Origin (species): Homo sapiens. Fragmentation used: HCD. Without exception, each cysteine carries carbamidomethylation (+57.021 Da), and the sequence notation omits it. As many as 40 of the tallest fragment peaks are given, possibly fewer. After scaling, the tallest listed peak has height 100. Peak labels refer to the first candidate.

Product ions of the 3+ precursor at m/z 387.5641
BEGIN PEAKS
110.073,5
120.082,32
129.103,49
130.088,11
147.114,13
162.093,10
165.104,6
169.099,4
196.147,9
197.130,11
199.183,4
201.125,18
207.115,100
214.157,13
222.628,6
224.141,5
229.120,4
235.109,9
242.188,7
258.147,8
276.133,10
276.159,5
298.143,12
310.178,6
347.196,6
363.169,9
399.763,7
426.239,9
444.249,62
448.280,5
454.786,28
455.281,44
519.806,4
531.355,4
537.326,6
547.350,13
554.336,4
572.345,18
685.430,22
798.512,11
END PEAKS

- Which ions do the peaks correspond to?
  147.114: y1, 276.159: y2, 347.196: y3, 444.249: y4, 222.628: y4++, 572.345: y5, 685.430: y6, 798.512: y7, 399.763: y7++, 537.326: y9++, 235.109: b2, 363.169: b3, 129.103: y1-H2O, 130.088: y1-NH3, 258.147: y2-H2O, 426.239: y4-H2O, 554.336: y5-H2O, 454.786: y8-H2O++, 455.281: y8-NH3++, 207.115: a2, 169.099: internal PA, 242.188: internal LK, 298.143: internal PAE, 120.082: F immonium

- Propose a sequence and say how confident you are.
    SFQILKPAEK: secure, 99%

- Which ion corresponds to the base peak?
  m/z 207.115 = a2; the first 2 residues (SF), charge 1+, minus CO.

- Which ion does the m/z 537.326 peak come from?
  You are looking at y9++ at m/z 537.326, which corresponds to the last 9 residues (FQILKPAEK), charge 2+.

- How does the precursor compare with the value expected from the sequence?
  We calculate m/z 387.5606, so the error is +8.9 ppm.